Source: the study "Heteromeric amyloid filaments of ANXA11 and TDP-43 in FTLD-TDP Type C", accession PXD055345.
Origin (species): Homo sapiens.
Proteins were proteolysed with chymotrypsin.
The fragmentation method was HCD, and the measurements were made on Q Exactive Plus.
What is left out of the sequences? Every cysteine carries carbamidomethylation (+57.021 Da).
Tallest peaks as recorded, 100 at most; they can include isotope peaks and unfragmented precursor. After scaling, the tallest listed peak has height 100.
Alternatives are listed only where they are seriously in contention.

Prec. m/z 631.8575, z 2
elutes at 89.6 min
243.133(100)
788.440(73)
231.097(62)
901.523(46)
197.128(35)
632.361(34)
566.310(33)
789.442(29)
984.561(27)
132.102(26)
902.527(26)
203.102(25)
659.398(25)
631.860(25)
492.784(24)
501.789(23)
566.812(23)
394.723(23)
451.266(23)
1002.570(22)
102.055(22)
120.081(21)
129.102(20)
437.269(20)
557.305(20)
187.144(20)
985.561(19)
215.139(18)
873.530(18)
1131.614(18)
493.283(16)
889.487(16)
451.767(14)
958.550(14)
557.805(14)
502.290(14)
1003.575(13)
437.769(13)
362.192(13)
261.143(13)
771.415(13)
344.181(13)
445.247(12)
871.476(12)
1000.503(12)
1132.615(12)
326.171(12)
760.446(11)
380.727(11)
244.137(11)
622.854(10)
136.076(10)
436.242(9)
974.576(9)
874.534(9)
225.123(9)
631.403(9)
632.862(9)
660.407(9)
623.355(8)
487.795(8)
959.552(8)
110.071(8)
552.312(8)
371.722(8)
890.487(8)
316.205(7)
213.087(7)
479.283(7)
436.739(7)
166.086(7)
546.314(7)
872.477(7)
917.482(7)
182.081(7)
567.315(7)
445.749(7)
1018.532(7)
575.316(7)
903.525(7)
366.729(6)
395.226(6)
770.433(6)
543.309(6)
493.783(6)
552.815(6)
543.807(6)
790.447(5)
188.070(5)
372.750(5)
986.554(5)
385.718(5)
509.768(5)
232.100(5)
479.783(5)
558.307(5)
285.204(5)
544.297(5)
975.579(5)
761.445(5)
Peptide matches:
1. KRNFLELTEL | 0.99
PTMs: none | Calculated monoisotopic mass: 1261.7030 Da | Precursor error: -2.0 ppm | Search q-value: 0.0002 | Protein match: V-type proton ATPase 116 kDa subunit a 1 (ATP6V0A1, Q93050) | Location: 119-128 | Order taken from the database: K1-R2, N3-F4
Peak labels: E immonium (102.055) | F immonium (120.081) | y1 (132.102) | internal LT-CO (187.144) | internal LT-H2O (197.128) | internal TE-CO (203.102) | internal TE-H2O (213.087) | internal LT (215.139) | internal TE (231.097) | internal TE 13C (232.100) | y2-H2O (243.133) | y2-H2O 13C (244.137) | y2 (261.143) | b2 (285.204) | y3-H2O (344.181) | y3 (362.192) | b6-H2O^2 (385.718) | b6^2 (394.723) | b6^2 13C (395.226) | b7^2 (451.266) | b7^2 13C (451.767) | b8-H2O^2 (492.784) | b8-H2O^2 13C (493.283) | b8-H2O^2 13C2 (493.783) | b8^2 (501.789) | b8^2 13C (502.290) | b4 (546.314) | b9-H2O^2 (557.305) | b9-H2O^2 13C (557.805) | b9-H2O^2 13C2 (558.307) | b9^2 (566.310) | b9^2 13C (566.812) | b9^2 13C2 (567.315) | p-H2O^2 (622.854) | p-H2O^2 13C (623.355) | a5 (631.403) | p^2 (631.860) | p^2 13C (632.361) | p^2 13C2 (632.862) | b5 (659.398) | b5 13C (660.407) | a6 (760.446) | a6 13C (761.445) | b6-H2O (770.433) | b6-NH3 (771.415) | b6 (788.440) | b6 13C (789.442) | b6 13C2 (790.447) | a7 (873.530) | a7 13C (874.534) | b7 (901.523) | b7 13C (902.527) | b7 13C2 (903.525) | a8 (974.576) | a8 13C (975.579) | b8-H2O (984.561) | b8-H2O 13C (985.561) | b8 (1002.570) | b8 13C (1003.575) | b9 (1131.614) | b9 13C (1132.615)